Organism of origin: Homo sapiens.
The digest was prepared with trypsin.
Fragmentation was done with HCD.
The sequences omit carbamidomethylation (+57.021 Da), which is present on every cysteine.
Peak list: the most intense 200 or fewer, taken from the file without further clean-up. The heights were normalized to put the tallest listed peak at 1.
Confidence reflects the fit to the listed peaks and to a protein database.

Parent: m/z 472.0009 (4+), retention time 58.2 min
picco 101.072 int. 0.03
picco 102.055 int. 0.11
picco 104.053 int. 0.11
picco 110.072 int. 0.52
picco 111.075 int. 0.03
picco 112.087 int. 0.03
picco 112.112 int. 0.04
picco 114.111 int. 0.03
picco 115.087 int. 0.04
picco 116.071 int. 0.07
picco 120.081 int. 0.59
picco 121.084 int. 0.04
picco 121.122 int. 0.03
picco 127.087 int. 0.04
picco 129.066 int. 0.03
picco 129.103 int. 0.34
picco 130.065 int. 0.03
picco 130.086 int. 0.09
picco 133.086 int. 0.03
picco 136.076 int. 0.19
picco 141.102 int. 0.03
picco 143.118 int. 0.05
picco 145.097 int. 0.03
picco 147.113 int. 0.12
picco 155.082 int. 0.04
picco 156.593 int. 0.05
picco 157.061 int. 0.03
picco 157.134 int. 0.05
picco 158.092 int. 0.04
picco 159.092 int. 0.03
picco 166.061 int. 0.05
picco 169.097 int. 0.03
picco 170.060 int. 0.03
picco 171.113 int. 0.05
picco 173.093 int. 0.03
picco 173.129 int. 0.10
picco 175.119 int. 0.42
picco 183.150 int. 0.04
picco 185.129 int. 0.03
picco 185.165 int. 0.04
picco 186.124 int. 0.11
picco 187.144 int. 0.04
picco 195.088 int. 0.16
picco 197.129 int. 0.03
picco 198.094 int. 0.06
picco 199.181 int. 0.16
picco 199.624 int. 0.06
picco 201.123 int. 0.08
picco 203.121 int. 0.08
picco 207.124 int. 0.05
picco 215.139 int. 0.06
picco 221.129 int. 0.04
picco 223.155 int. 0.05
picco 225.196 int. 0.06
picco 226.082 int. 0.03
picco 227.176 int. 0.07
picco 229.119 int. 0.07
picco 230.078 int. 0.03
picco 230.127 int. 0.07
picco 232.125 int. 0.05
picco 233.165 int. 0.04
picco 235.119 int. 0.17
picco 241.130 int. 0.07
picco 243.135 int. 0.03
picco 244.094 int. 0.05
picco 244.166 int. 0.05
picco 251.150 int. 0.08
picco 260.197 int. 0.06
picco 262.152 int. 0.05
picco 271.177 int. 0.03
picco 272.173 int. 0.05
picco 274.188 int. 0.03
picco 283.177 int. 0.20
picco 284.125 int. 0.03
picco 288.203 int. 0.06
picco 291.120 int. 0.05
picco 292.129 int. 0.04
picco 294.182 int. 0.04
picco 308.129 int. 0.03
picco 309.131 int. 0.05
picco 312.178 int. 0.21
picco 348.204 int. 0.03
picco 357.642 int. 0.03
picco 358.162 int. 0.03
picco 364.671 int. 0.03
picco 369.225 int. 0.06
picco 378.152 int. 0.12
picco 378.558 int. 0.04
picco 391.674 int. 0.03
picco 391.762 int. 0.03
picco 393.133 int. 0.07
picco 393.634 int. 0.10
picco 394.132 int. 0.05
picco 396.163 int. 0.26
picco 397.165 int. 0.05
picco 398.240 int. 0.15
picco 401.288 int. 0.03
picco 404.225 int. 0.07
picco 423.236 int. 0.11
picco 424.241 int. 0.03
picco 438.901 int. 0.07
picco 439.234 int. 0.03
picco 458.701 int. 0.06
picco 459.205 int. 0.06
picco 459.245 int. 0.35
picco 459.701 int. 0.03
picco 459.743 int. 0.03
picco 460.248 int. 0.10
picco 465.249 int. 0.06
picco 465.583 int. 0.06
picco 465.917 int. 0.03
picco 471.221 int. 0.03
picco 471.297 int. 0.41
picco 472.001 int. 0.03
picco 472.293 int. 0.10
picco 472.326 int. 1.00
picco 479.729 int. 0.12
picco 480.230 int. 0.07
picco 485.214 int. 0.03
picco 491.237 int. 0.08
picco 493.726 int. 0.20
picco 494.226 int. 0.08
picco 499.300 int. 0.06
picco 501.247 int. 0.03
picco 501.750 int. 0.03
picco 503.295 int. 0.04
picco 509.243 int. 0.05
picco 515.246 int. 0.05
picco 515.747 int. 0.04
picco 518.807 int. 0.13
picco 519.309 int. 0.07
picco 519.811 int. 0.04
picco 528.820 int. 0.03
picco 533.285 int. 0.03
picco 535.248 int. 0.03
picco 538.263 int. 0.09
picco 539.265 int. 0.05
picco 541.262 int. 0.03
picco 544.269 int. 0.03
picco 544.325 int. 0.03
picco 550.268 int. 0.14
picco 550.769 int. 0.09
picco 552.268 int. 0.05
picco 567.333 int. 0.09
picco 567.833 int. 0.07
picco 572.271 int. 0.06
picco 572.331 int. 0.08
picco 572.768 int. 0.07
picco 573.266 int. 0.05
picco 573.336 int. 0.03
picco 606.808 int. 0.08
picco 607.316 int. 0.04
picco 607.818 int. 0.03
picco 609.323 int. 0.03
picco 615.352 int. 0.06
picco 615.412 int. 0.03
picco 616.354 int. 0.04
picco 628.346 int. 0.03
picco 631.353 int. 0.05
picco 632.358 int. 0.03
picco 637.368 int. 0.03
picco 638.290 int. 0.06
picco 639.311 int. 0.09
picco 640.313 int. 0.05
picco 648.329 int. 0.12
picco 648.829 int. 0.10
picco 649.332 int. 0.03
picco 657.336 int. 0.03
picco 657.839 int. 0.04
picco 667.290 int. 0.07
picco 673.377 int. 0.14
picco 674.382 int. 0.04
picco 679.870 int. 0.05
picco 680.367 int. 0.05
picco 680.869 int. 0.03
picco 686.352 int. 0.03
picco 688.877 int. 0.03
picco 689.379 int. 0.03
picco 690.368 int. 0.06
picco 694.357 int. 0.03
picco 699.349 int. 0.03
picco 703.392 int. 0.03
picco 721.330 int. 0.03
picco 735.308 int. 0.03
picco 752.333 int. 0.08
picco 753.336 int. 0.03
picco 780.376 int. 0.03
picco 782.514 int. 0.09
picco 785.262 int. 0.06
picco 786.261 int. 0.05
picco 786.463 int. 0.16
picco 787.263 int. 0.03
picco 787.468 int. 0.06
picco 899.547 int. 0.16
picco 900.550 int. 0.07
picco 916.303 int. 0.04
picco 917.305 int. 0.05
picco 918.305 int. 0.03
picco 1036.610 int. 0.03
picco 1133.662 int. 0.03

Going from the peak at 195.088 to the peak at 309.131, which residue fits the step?
Measured gap 114.043 versus residue mass 114.043: a match to asparagine (N).

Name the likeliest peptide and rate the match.
1) HGNSIENPHLLTLFHR (prob. 99%)

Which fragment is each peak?
| m/z | ion |
|---|---|
| 175.119 | y1 +R |
| 312.178 | y2 +H |
| 156.593 | y2²⁺ |
| 459.245 | y3 +F |
| 230.127 | y3²⁺ |
| 572.331 | y4 +L |
| 673.377 | y5 +T |
| 786.463 | y6 +L |
| 899.547 | y7 +L |
| 1036.610 | y8 +H |
| 518.807 | y8²⁺ |
| 1133.662 | y9 +P |
| 567.333 | y9²⁺ |
| 378.558 | y9³⁺ |
| 688.877 | y11²⁺ +EN |
| 195.088 | b2 +HG |
| 309.131 | b3 +N |
| 396.163 | b4 +S |
| 509.243 | b5 +I |
| 638.290 | b6 +E |
| 752.333 | b7 +N |
| 493.726 | b9²⁺ +PH |
| 550.268 | b10²⁺ +L |
| 606.808 | b11²⁺ +L |
| 657.336 | b12²⁺ +T |
| 158.092 | y1-NH3 |
| 615.352 | y10-H2O²⁺ |
| 679.870 | y11-H2O²⁺ |
| 680.367 | y11-NH3²⁺ |
| 291.120 | b3-H2O |
| 378.152 | b4-H2O |
| 491.237 | b5-H2O |
| 735.308 | b7-NH3 |
| 485.214 | b9-NH3²⁺ |
| 541.262 | b10-H2O²⁺ |
| 648.329 | b12-H2O²⁺ |
| 472.001 | precursor⁴⁺ |
| 173.129 | int(SI-CO) |
| 187.144 | int(LT-CO) |
| 197.129 | int(LT-H2O) |
| 199.181 | int(LL-CO) |
| 201.123 | int(SI) |
| 207.124 | int(PH-CO) |
| 215.139 | int(LT) |
| 223.155 | int(HL-CO) |
| 226.082 | int(EN-H2O) |
| 227.176 | int(LL) |
| 235.119 | int(PH) |
| 243.135 | int(IE) |
| 244.094 | int(EN) |
| 251.150 | int(HL) |
| 348.204 | int(PHL) |
| 102.055 | imm. E |
| 110.072 | imm. H |
| 112.087 | imm. R-NH3 |
| 120.081 | imm. F |
| 111.075 | imm. H 13C |
| 121.084 | imm. F 13C |
| 397.165 | b4 13C |
| 460.248 | y3 13C |
| 494.226 | b9²⁺ 13C |
| 519.309 | y8²⁺ 13C |
| 519.811 | y8²⁺ 13C2 |
| 550.769 | b10²⁺ 13C |
| 567.833 | y9²⁺ 13C |
| 573.336 | y4 13C |
| 648.829 | b12-H2O²⁺ 13C |
| 649.332 | b12-H2O²⁺ 13C2 |
| 657.839 | b12²⁺ 13C |
| 674.382 | y5 13C |
| 680.869 | y11-NH3²⁺ 13C |
| 689.379 | y11²⁺ 13C |
| 753.336 | b7 13C |
| 787.468 | y6 13C |
| 900.550 | y7 13C |

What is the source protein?
DNA excision repair protein ERCC-5 (ERCC5, P28715), residues 46 to 61.

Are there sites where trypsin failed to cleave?
No missed sites.